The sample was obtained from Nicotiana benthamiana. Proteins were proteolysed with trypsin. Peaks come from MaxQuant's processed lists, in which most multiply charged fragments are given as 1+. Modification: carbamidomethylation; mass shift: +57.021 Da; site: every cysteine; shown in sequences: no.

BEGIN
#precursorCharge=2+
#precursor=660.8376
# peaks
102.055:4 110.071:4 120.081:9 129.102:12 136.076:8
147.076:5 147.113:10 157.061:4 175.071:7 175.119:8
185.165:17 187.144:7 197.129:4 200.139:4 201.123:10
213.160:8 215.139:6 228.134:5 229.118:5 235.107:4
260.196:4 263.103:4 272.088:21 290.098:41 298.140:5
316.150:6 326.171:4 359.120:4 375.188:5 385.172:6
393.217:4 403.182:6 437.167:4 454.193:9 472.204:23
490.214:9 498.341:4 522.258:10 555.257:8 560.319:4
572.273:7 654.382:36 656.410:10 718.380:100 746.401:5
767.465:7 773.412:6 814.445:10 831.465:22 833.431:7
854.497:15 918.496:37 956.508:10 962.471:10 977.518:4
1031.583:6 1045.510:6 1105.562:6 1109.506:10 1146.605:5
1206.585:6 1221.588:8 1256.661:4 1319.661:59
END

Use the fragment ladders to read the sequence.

Given a precursor m/z of 660.8376 and a charge of 2+, the neutral mass equals 1319.661 Da.

y ions read from the C-terminal end; the starting point is water plus a proton (19.018):
y1 147.113: +128.095 = K
y3 393.217: +246.104 = a gap that may be M(+15.99) + V (this step gives no order)
y4 522.258: +129.041 = E
y6 718.380: +196.122 = a gap that may be P + V (this step gives no order)
y7 831.465: +113.085 = L/I
y8 918.496: +87.031 = S
y9 1031.583: +113.087 = L/I
y10 1146.605: +115.022 = D
From the last y ion to the intact peptide (MH+): 174.06 = possibly S + S

b series, N-terminal residue first, counted from a proton (1.007):
b2 175.071: +174.064 = possibly S + S
b3 290.098: +115.027 = D
b4 403.182: +113.084 = L/I
b5 490.214: +87.032 = S

These steps get as far as [gap 174.064]DLSL[gap 196.122]E[gap 246.104]K, leaving the gaps open. Any L could be I.

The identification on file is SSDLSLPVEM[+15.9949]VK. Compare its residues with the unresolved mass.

- SS: calculated 174.064, observed 174.064
- PV: calculated 196.121, observed 196.122
- M[+15.9949]V: calculated 246.104, observed 246.104
Whole peptide: calculated 1319.664 Da, measured 1319.661.

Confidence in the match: near certain, 99%
Matched peaks:
imm. E: 102.06
y1-H2O: 129.10
a2: 147.08
y1: 147.11
b2-H2O: 157.06
b2: 175.07
PV internal: 197.13
LS internal: 201.12
DL internal: 229.12
b3-H2O: 272.09
b3: 290.10
SDL-H2O internal: 298.14
SDL internal: 316.15
PVE internal: 326.17
a4: 375.19
b4-H2O: 385.17
y3: 393.22
b4: 403.18
b5-H2O: 472.20
b5: 490.21
y4: 522.26
PVEM[+15.9949]V internal: 572.27
y6-CH4SO: 654.38
y6: 718.38
y7-CH4SO: 767.47
y7-NH3: 814.45
y7: 831.47
y8-CH4SO: 854.50
y8: 918.50
y9: 1031.58
y10: 1146.61